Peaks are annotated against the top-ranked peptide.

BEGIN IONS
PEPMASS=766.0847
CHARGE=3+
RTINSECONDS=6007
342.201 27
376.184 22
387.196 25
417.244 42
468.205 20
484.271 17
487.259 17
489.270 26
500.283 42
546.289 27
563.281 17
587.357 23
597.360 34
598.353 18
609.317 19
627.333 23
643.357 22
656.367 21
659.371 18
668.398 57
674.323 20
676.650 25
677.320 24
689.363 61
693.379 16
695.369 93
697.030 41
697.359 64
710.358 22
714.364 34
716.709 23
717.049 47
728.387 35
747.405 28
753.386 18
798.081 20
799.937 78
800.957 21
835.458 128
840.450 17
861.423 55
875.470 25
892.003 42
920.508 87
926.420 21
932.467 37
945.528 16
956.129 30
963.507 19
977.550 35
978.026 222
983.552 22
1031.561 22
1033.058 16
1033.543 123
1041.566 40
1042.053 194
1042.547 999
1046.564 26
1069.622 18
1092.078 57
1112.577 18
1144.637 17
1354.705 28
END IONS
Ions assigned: {"643.357": "y_12²⁺", "799.937": "y_15²⁺ +DVV", "835.458": "y_16²⁺ +A", "892.003": "y_17²⁺ +L", "920.508": "y_18²⁺ +G", "978.026": "y_19²⁺ +N[Deamidated]", "1042.547": "y_20²⁺ +E", "695.369": "y_20³⁺", "1092.078": "y_21²⁺ +V", "728.387": "y_21³⁺", "342.201": "b_3 +IVE", "627.333": "b_6 +N[Deamidated]GL", "1033.543": "y_20-H2O²⁺", "609.317": "b_6-H2O"}
Best hit: IVEN[Deamidated]GLADVVLLDIRDGVAQ[Deamidated]GK, fairly confident
Mass error: +0.0 ppm | Matched intensity: 56% | Bond coverage: 8 of 21 | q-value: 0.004 | Observed mass: 2295.232 Da

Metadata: The peptides result from digestion with trypsin. Mass spectrometer LTQ Orbitrap Velos, fragmentation CID.